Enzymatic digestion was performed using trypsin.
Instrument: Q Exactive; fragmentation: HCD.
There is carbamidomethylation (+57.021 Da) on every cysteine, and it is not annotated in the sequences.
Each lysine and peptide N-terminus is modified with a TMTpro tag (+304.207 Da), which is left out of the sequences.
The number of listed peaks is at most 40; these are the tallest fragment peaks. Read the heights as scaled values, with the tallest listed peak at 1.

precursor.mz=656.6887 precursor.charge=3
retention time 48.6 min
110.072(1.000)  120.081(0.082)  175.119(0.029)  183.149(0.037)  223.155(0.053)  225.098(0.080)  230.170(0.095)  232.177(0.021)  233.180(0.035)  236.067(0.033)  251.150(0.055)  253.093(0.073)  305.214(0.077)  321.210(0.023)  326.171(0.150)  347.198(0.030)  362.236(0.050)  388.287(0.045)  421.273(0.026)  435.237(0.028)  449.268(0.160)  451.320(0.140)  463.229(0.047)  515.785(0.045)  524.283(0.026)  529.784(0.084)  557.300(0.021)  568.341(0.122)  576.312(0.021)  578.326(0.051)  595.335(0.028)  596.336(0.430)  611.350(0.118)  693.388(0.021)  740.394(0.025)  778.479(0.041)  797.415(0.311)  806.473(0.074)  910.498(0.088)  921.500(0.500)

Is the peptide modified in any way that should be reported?
No, nothing to report.

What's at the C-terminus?
K, lysine.

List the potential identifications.
* GSFPLDHLGECK: 0.99

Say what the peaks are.
110.072 -> imm H; 120.081 -> imm F; 223.155 -> int. HL-CO; 225.098 -> int. DH-CO; 251.150 -> int. HL; 253.093 -> int. DH; 305.214 -> intact tag; 326.171 -> int. PLD; 362.236 -> b1; 421.273 -> a2; 449.268 -> b2; 451.320 -> y1; 463.229 -> int. PLDH; 524.283 -> y6++; 529.784 -> b7++; 568.341 -> a3; 576.312 -> int. PLDHL; 578.326 -> b3-H2O; 596.336 -> b3; 611.350 -> y2; 693.388 -> b4; 740.394 -> y3; 778.479 -> a5; 797.415 -> y4; 806.473 -> b5; 910.498 -> y5; 921.500 -> b6